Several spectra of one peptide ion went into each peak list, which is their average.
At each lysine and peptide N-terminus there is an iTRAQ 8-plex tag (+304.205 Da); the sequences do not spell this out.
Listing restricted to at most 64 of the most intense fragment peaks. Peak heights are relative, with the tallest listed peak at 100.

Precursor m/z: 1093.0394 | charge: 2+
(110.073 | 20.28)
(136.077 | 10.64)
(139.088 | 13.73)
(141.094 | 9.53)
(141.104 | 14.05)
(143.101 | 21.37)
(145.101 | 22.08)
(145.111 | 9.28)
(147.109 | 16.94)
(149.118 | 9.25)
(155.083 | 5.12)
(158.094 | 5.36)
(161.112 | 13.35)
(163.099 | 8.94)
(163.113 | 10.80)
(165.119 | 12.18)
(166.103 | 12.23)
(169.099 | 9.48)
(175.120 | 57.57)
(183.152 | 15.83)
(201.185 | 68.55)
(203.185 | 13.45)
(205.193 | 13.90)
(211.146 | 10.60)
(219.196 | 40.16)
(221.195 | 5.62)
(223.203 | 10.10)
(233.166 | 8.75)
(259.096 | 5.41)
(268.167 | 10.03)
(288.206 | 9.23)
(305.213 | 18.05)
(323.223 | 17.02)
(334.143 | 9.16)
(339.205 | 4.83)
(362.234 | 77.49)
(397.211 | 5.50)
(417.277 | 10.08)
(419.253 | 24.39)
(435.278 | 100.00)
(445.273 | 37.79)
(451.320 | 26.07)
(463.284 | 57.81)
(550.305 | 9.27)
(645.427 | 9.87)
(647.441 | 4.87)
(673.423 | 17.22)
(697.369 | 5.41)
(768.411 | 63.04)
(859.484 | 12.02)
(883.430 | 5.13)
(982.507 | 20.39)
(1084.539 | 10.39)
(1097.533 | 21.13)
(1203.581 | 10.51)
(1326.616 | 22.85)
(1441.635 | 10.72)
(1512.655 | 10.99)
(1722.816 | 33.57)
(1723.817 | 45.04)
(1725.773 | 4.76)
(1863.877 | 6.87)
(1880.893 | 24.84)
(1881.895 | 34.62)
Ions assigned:
y1 +R 175.120
y2 +I 288.206
y3 +F 435.278
y4 +D 550.305
y5 +F 697.369
y6 +A 768.411
y7 +D 883.430
y8 +V 982.507
y9 +D 1097.533
y11 +ND 1326.616
y12 +D 1441.635
y13 +A 1512.655
y15 +PL 1722.816
b1 +G 362.234
b2 +T 463.284
b4 +PL 673.423
b6 +AD 859.484
b9 +NDD 1203.581
y1-NH3 158.094
b2-H2O 445.273
b15-NH3 1880.893
a4 645.427
precursor-NH3++ 1084.539
internal PL-CO 183.152
internal PL 211.146
internal DAF 334.143
internal PLAD 397.211
whole tag 305.213
y15 13C 1723.817
b15-NH3 13C 1881.895
Best hit: GTPLADNDDVDAFDFIR (confident, 99%)
Mods: only the fixed ones
Bonds covered: 14 of 16

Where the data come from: The sample was prepared from Escherichia coli. The fragments were produced by HCD.